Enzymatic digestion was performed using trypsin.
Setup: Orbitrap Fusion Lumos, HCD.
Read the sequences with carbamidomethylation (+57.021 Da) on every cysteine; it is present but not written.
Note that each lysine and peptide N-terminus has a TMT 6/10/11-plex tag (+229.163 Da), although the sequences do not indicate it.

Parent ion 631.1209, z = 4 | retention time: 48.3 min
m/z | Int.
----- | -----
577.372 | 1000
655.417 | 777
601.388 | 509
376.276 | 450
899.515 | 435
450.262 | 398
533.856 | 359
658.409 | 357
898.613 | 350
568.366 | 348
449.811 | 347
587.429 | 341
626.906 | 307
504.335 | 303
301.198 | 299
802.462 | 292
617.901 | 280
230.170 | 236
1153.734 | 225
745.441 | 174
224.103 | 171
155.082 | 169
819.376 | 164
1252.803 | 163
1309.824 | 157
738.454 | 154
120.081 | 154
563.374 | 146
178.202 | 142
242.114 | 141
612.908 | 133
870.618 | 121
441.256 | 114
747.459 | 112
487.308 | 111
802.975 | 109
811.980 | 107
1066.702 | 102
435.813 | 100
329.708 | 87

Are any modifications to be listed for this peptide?
None.

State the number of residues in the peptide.
19 residues.

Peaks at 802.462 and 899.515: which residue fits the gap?
Peak-to-peak difference 97.053; matches proline (P), residue mass 97.053.

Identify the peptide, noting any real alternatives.
KPTLPASVGPSEPGSGPQK (very high, 99%)

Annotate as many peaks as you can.
  376.276 y1
  504.335 y2
  601.388 y3
  301.198 y3^2
  658.409 y4
  329.708 y4^2
  745.441 y5
  802.462 y6
  899.515 y7
  450.262 y7^2
  587.429 b1
  898.613 b4
  449.811 b4^2
  1066.702 b6
  533.856 b6^2
  1153.734 b7
  577.372 b7^2
  1252.803 b8
  626.906 b8^2
  1309.824 b9
  655.417 b9^2
  747.459 b11^2
  811.980 b12^2
  487.308 y2-17
  441.256 y7-18^2
  568.366 b7-18^2
  617.901 b8-18^2
  738.454 b11-18^2
  802.975 b12-18^2
  870.618 a4
  155.082 int GP
  224.103 int GPS-18
  242.114 int GPS
  230.170 intact tag